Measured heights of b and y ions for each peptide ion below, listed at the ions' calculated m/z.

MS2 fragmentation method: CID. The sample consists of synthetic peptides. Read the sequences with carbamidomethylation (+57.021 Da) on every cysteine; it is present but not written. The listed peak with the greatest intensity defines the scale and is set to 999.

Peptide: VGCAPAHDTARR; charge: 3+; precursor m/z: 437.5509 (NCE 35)
157.097 84 b2+
175.119 52 y1+
252.156 105 y4++
317.128 122 b3+
331.220 54 y2+
347.160 17 b7++
378.199 113 y6++
413.718 85 y7++
455.198 66 b9++
462.244 694 y8++
485.218 21 b5+
490.716 38 b10++
497.762 660 y9++
556.255 110 b6+
568.767 151 b11++
577.778 999 y10++
606.289 619 y11++
618.332 12 y5+
808.341 30 b8+
980.425 11 b10+

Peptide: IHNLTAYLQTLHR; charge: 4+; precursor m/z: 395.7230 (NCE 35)
126.079 2 b2++
142.425 1 y3+++
156.593 6 y2++
175.119 10 y1+
176.108 1 y4+++
183.100 3 b3++
213.135 3 y3++
239.642 17 b4++
251.150 14 b2+
256.489 21 y6+++
263.658 8 y4++
290.166 387 b5++
310.843 229 y7+++
312.178 108 y2+
325.685 92 b6++
327.688 35 y5++
334.522 172 y8+++
365.193 34 b3+
368.205 105 y9+++
384.230 327 y6++
407.216 24 b7++
425.262 10 y3+
443.914 6 y11+++
463.758 21 b8++
465.761 712 y7++
469.258 3 b12+++
478.277 80 b4+
489.600 7 y12+++
501.280 999 y8++
526.310 19 y4+
527.788 25 b9++
551.804 54 y9++
579.325 56 b5+
608.346 1 y10++
634.854 1 b11++
650.362 57 b6+
654.368 13 y5+
767.452 1 y6+
813.425 5 b7+

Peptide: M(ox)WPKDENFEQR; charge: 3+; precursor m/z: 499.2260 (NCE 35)
152.092 6 y2++
175.119 48 y1+
216.614 11 y3++
280.138 6 b4++
290.148 32 y4++
303.178 80 y2+
334.122 106 b2+
337.652 13 b5++
347.169 16 y5++
402.173 30 b6++
411.691 37 y6++
432.220 154 y3+
459.195 112 b7++
469.204 39 y7++
532.729 52 b8++
533.252 65 y8++
559.270 22 b4+
579.289 116 y4+
581.778 999 y9++
597.250 39 b9++
661.280 48 b10++
674.297 46 b5+
674.818 46 y10++
693.331 25 y5+
803.339 27 b6+
822.374 25 y6+
917.382 22 b7+
937.401 6 y7+
1064.451 2 b8+
1065.496 1 y8+

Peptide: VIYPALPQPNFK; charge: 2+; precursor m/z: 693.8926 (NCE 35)
213.160 33 b2+
294.181 4 y2+
365.698 2 y6++
376.223 120 b3+
408.224 2 y3+
422.240 3 y7++
457.758 1 y8++
473.276 7 b4+
505.277 85 y4+
506.285 460 y9++
544.313 37 b5+
587.816 999 y10++
633.336 2 y5+
644.358 9 y11++
657.397 285 b6+
730.388 378 y6+
754.450 3 b7+
843.472 57 y7+
882.508 54 b8+
914.509 28 y8+
979.561 1 b9+
1011.562 514 y9+
1093.604 4 b10+
1174.625 68 y10+
1240.672 12 b11+

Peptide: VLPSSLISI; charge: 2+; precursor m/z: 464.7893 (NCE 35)
132.102 65 y1+
213.160 132 b2+
219.134 692 y2+
310.213 37 b3+
332.218 620 y3+
397.245 37 b4+
445.302 150 y4+
484.277 89 b5+
532.334 84 y5+
597.361 572 b6+
710.445 999 b7+
716.419 426 y7+
797.477 562 b8+
829.503 14 y8+

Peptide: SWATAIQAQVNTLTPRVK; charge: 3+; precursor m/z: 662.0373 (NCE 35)
246.181 51 y2+
250.171 1 y4++
274.119 136 b2+
345.156 23 b3+
357.237 2 y6++
402.282 2 y3+
407.761 3 y7++
446.203 20 b4+
464.782 5 y8++
499.335 48 y4+
514.317 8 y9++
517.241 24 b5+
578.346 16 y10++
600.383 10 y5+
613.864 39 y11++
630.325 20 b6+
677.894 82 y12++
713.467 7 y6+
734.436 207 y13++
758.383 13 b7+
769.954 139 y14++
814.515 8 y7+
820.478 288 y15++
829.420 6 b8+
855.997 999 y16++
869.965 6 b16++
919.500 9 b17++
928.557 10 y8+
957.479 4 b9+
1027.626 3 y9+
1056.547 2 b10+
1155.684 1 y10+
1170.590 1 b11+
1226.722 1 y11+
1485.770 1 b14+

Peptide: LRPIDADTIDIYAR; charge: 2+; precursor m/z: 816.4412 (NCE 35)
246.156 7 y2+
270.192 117 b2+
367.245 5 b3+
409.219 33 y3+
426.235 2 y7++
441.738 8 b8++
480.329 34 b4+
498.280 26 b9++
519.267 1 y9++
522.303 999 y4+
555.793 19 b10++
576.780 3 y10++
595.356 741 b5+
612.335 18 b11++
633.322 4 y11++
637.330 72 y5+
666.393 32 b6+
681.849 37 y12++
693.867 6 b12++
729.385 11 b13++
750.414 32 y6+
759.899 27 y13++
781.420 559 b7+
851.462 592 y7+
882.468 29 b8+
966.489 81 y8+
995.552 37 b9+
1037.526 768 y9+
1110.579 922 b10+
1152.553 142 y10+
1223.663 76 b11+
1265.637 18 y11+
1362.690 545 y12+
1386.726 31 b12+
1457.763 65 b13+